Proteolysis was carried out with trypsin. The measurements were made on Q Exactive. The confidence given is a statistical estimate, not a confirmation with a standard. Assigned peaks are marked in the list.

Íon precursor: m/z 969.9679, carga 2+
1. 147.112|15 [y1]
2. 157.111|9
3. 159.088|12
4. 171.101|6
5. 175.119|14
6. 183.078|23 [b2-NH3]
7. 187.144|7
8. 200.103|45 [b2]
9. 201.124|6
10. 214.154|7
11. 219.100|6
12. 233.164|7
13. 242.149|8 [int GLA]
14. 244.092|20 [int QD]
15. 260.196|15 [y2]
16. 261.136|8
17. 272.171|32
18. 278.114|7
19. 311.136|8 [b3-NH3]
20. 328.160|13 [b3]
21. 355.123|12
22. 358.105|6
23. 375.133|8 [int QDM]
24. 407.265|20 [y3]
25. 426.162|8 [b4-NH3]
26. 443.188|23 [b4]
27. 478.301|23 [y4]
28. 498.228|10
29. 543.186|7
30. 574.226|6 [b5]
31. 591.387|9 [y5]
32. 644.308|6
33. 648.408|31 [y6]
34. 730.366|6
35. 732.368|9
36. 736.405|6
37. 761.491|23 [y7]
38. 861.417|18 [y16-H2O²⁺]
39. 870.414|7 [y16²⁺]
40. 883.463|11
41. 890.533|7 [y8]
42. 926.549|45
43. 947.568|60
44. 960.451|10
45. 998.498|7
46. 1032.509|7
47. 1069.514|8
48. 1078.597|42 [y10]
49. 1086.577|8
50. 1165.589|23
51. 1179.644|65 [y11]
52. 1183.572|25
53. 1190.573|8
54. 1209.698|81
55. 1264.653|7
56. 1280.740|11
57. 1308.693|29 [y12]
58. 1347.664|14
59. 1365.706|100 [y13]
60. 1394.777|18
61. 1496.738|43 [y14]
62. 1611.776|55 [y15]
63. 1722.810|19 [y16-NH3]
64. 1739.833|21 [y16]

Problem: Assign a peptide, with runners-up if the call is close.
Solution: AQQDMGETMGELGLAFIK
Confidence: confident